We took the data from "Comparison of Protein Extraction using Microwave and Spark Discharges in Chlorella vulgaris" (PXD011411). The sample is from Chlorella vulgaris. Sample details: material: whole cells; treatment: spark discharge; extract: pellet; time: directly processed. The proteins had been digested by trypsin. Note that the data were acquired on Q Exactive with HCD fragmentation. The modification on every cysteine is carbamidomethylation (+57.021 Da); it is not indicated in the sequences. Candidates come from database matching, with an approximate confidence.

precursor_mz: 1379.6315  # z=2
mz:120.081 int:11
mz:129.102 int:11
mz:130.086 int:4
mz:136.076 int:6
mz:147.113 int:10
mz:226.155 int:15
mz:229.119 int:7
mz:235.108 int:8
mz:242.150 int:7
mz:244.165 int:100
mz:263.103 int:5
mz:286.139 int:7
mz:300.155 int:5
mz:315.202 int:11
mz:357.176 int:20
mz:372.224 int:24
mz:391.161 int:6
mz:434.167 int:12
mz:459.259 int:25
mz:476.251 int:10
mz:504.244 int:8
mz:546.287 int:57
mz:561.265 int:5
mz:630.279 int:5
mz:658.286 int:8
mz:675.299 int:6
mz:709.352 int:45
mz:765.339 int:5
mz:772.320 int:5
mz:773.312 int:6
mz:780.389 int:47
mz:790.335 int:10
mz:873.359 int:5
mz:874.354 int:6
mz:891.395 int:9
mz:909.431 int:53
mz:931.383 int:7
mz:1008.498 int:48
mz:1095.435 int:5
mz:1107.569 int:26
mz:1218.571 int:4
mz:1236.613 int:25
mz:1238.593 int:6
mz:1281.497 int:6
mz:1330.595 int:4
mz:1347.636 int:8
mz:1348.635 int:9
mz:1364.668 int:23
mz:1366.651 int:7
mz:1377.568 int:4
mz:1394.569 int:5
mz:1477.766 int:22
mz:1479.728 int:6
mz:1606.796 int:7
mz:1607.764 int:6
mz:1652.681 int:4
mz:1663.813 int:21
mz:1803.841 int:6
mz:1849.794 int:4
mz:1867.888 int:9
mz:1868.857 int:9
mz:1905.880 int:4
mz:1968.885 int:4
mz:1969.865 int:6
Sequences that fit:
- AGLDFGNDTGM[Oxidation]GELQEVVEAYSSGAPK, very strong
Elemental formula: C117H180N30O45S; Precursor mass error: +1.6 ppm; Intensity explained: 88%; Protein's organism: Chlorella vulgaris; Precursor neutral mass: 2757.248 Da; Order taken from the database: A1-L3, N7-D8, G10-M11
Ions assigned:
- immonium F, 120.08
- y1-18, 129.10
- y1-17, 130.09
- immonium Y, 136.08
- y1, 147.11
- y2-18, 226.16
- int(LD), 229.12
- int(AY), 235.11
- b3, 242.15
- y2, 244.17
- int(DF), 263.10
- int(GLD), 286.14
- int(GEL), 300.16
- y3, 315.20
- b4, 357.18
- y4, 372.22
- int(DFGN), 434.17
- y5, 459.26
- a5, 476.25
- b5, 504.24
- y6, 546.29
- b6, 561.27
- b7-17, 658.29
- y7, 709.35
- b8-18, 772.32
- b8-17, 773.31
- y8, 780.39
- b8, 790.34
- b9-17, 874.35
- y9, 909.43
- b10-17, 931.38
- y10, 1008.50
- b11, 1095.44
- y11, 1107.57
- y12, 1236.61
- b13, 1281.50
- b14-64, 1330.60
- y13-17, 1347.64
- y13-17 13C, 1348.64
- y13, 1364.67
- b14-17, 1377.57
- y14, 1477.77
- y15, 1606.80
- y16, 1663.81
- y18, 1867.89